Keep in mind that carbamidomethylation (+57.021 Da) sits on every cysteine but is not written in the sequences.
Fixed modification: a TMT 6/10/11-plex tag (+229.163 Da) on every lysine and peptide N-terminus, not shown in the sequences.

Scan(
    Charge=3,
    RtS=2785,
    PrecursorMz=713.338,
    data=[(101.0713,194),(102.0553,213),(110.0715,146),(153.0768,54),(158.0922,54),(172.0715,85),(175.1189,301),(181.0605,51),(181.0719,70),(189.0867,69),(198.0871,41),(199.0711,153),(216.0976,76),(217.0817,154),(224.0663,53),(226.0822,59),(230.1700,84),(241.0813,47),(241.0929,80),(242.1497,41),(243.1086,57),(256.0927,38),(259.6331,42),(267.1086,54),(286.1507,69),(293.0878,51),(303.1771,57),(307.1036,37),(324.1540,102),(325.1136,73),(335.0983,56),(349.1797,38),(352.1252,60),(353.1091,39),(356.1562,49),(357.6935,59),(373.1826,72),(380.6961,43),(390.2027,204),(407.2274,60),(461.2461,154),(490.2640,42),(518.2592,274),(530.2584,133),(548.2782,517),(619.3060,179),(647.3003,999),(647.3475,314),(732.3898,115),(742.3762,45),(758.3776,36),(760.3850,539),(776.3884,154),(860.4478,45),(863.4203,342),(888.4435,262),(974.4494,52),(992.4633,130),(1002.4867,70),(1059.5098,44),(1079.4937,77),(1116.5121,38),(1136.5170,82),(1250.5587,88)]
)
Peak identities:
- 175.1189: y(1) +R
- 303.1771: y(2) +Q
- 461.2461: y(4) +AS
- 548.2782: y(5) +S
- 647.3475: y(6) +V
- 776.3884: y(7) +E
- 863.4203: y(8) +S
- 992.4633: y(9) +E
- 1079.4937: y(10) +S
- 1136.5170: y(11) +G
- 1250.5587: y(12) +N
- 390.2027: b(1) +C
- 518.2592: b(2) +Q
- 647.3003: b(3) +E
- 760.3850: b(4) +I
- 888.4435: b(5) +Q
- 1002.4867: b(6) +N
- 1059.5098: b(7) +G
- 158.0922: y(1)-17
- 286.1507: y(2)-17
- 373.1826: y(3)-17
- 758.3776: y(7)-18
- 974.4494: y(9)-18
- 742.3762: b(4)-18
- 490.2640: a(2)
- 619.3060: a(3)
- 732.3898: a(4)
- 860.4478: a(5)
- 172.0715: internal-NG
- 189.0867: internal-SE-28
- 198.0871: internal-SQ-18
- 199.0711: internal-SE-18
- 216.0976: internal-SQ
- 217.0817: internal-SE
- 242.1497: internal-IQ
- 243.1086: internal-QN
- 101.0713: Q immonium
- 102.0553: E immonium
- 230.1700: cleaved tag
Suggested sequence: CQEIQNGSESEVSASQR
Match confidence: 99%
Formula: C81[13C]4H141N26[15N]O35S
Intensity explained: 81%
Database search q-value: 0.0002
Protein's organism: Mus musculus
Residues the ladder does not order: A14-S15

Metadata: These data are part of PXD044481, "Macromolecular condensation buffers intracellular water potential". Organism(s): Mus musculus. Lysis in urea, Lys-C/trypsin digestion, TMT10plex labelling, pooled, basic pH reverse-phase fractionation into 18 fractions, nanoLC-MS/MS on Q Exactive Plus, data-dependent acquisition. Sample details: material: primary lung fibroblasts; tmt channels: control, hypoosmotic, hyperosmotic, low temperature, high temperature (duplicates) mixed in one run. The proteins had been digested by trypsin. Dissociation method: HCD.